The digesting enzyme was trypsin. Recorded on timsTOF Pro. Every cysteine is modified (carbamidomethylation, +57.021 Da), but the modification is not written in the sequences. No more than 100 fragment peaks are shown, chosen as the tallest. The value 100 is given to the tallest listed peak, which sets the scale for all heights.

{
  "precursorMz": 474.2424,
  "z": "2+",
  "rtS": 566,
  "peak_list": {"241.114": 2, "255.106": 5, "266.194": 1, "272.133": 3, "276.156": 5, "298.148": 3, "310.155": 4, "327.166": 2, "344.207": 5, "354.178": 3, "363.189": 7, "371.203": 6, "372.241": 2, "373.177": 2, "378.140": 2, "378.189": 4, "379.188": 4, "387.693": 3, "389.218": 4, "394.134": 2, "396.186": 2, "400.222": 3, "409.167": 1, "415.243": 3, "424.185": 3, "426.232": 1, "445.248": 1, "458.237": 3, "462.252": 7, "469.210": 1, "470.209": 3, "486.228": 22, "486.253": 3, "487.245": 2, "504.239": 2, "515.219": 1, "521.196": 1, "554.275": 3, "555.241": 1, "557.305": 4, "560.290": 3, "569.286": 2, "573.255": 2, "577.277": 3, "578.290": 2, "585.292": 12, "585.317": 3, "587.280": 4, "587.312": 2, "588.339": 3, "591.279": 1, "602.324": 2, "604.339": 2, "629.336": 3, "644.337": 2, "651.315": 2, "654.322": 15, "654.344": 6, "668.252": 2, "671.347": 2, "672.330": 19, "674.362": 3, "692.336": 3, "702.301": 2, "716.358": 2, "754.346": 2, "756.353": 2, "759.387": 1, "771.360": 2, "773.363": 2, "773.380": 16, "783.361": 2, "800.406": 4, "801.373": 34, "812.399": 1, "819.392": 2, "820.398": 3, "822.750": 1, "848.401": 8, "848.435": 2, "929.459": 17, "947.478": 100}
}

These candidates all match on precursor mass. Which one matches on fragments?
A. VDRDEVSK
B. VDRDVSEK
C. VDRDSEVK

VDRDVSEK, candidate B.

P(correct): 99%
Peaks accounted for: 276.156 (y2), 354.178 (b3-NH3), 363.189 (y3), 371.203 (b3), 458.237 (a4), 462.252 (y4), 469.210 (b4-NH3), 486.228 (b4), 557.305 (a5), 577.277 (y5), 585.292 (b5), 644.337 (a6), 654.322 (b6-H2O), 672.330 (b6), 716.358 (y6-NH3), 773.380 (a7), 783.361 (b7-H2O), 801.373 (b7), 848.401 (y7), 947.478 (precursor)